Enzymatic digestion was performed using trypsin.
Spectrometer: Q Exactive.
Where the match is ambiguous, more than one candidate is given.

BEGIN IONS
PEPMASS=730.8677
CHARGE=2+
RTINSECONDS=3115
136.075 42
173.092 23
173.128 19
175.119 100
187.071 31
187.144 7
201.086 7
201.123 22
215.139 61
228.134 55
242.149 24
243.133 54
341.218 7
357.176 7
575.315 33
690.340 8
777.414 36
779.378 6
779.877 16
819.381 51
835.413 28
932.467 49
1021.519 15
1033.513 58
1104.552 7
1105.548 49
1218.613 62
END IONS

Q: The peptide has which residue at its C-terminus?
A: Arginine (R).

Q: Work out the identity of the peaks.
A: y1 = 175.119 | y5 = 575.315 | y6 = 690.340 | y7 = 819.381 | y8 = 932.467 | y9 = 1033.513 | y10 = 1104.552 | b2 = 243.133 | b3 = 357.176 | a2 = 215.139 | internal-AT = 173.092 | internal-GQ(deam) = 187.071

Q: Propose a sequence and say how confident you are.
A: LENATLEDLGQ(deam)TR
Assignment confidence: highly likely, 95%
Alternatives: none